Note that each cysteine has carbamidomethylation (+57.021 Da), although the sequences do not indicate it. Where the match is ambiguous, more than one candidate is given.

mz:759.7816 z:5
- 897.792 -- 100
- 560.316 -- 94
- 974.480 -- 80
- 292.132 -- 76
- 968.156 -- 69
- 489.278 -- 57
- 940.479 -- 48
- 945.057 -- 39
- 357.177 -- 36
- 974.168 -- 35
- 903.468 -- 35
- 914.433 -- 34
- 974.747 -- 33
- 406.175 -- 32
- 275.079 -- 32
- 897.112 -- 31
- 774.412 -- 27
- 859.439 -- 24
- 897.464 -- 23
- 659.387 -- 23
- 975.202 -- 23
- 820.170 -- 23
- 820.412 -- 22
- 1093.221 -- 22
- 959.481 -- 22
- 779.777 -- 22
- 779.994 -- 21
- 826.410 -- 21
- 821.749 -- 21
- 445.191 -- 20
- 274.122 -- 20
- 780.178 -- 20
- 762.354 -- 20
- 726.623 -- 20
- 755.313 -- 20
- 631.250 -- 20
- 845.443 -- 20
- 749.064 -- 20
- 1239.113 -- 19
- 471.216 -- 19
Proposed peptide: TIDDLEEKLAQAKEENVGLHQTLDQTLNELNCI 90%
PTMs: only the fixed ones
Chemical formula: C160H264N44O60S
Calculated monoisotopic mass: 3793.8680 Da
Mass error: +0.9 ppm
Share of listed intensity explained: 35%
Species: Homo sapiens
Neutral mass: 3793.872 Da
Residues whose order the peaks leave open: T1-D4, L5-T22, N28-L30, C32-I33
Ion assignments: 897.792: b24+++; 292.132: y2; 940.479: b25+++; 357.177: int. LDQ; 974.168: b26+++; 406.175: y3; 859.439: b23+++; 897.464: y15-H2O++; 821.749: b22+++; 445.191: b4; 274.122: y2-H2O; 762.354: y6; 471.216: int. NELN

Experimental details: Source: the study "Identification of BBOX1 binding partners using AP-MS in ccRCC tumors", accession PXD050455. The sample was taken from Homo sapiens. The sample: material: cell-derived xenograft tumor; extract: HA-agarose immunoprecipitate, tryptic digest. The enzyme used for digestion was trypsin. The instrument in this experiment was Q Exactive HF; ions were fragmented by HCD.